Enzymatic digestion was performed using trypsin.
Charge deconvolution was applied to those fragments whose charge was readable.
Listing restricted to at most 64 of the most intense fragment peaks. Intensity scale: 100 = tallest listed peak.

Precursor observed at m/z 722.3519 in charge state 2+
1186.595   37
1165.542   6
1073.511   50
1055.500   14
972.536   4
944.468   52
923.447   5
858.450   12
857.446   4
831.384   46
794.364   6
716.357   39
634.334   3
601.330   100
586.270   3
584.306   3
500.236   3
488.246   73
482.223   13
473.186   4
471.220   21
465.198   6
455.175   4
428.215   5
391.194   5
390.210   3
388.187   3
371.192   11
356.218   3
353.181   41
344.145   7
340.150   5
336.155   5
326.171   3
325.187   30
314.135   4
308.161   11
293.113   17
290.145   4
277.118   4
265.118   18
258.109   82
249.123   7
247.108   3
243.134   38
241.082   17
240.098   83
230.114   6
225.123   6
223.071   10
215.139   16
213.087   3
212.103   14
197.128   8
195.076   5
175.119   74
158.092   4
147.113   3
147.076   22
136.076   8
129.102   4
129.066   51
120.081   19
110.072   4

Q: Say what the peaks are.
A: 175.12 is y1, 290.15 is y2, 391.19 is y3, 488.25 is y4, 601.33 is y5, 716.36 is y6, 831.38 is y7, 944.47 is y8, 1073.51 is y9, 1186.60 is y10, 258.11 is b2, 371.19 is b3, 500.24 is b4, 158.09 is y1-NH3, 471.22 is y4-NH3, 584.31 is y5-NH3, 1055.50 is y9-H2O, 240.10 is b2-H2O, 241.08 is b2-NH3, 353.18 is b3-H2O, 482.22 is b4-H2O, 230.11 is a2, 215.14 is internal IE-CO, 225.12 is internal IE-H2O, 243.13 is internal IE, 314.14 is internal PTD, 326.17 is internal DLP, 344.15 is internal LDD, 356.22 is internal IEL, 473.19 is internal ELDD

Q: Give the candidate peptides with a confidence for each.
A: EQIELDDLPTDR
Posterior probability: 0.99

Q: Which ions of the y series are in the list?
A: y1, y2, y3, y4, y5, y6, y7, y8, y9 and y10.

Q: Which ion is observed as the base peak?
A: Peak at m/z 601.330, assigned y5: the last 5 residues (LPTDR), charge 1+.

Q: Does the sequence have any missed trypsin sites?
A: Zero.